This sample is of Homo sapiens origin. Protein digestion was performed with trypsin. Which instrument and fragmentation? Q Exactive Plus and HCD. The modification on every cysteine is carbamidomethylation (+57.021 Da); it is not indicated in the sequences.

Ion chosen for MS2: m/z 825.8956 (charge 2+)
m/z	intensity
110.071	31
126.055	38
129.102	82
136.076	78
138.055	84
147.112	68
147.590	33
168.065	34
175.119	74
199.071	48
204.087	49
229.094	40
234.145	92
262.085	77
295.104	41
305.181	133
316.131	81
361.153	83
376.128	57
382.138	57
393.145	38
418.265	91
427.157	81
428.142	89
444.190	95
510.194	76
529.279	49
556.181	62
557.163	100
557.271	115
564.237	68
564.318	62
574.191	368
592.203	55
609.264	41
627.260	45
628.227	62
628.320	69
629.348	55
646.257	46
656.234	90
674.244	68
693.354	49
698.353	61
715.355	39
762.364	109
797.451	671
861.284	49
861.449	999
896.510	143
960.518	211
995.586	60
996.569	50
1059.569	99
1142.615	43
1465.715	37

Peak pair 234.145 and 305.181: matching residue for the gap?
The distance between the peaks is 71.036, which fits the residue mass of alanine (A), 71.037.

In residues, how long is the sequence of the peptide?
It contains 15 residues.

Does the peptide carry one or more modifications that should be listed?
Yes, the peptide has oxidation on M5 and oxidation on M10.

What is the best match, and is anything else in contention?
* ESNNM(+15.99)VVPAM(+15.99)QLASK (confident)

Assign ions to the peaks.
| m/z | ion |
|---|---|
| 129.102 | y1-H2O |
| 147.112 | y1 |
| 199.071 | b2-H2O |
| 229.094 | int NN |
| 234.145 | y2 |
| 262.085 | int NM(+15.99) |
| 305.181 | y3 |
| 316.131 | int PAM(+15.99) |
| 361.153 | int NM(+15.99)V |
| 376.128 | int NNM(+15.99) |
| 418.265 | y4 |
| 427.157 | b4-H2O |
| 428.142 | b4-NH3 |
| 444.190 | int PAM(+15.99)Q |
| 557.271 | int PAM(+15.99)QL |
| 574.191 | b5-H2O |
| 592.203 | b5 |
| 674.244 | b6-NH3 |
| 693.354 | y6 |
| 797.451 | y8-CH4SO |
| 861.449 | y8 |
| 960.518 | y9 |
| 995.586 | y10-CH4SO |
| 1142.615 | y11-CH4SO |

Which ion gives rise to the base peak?
m/z 861.449: y8, the last 8 residues (PAMQLASK), charge 1+.

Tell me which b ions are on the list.
b5.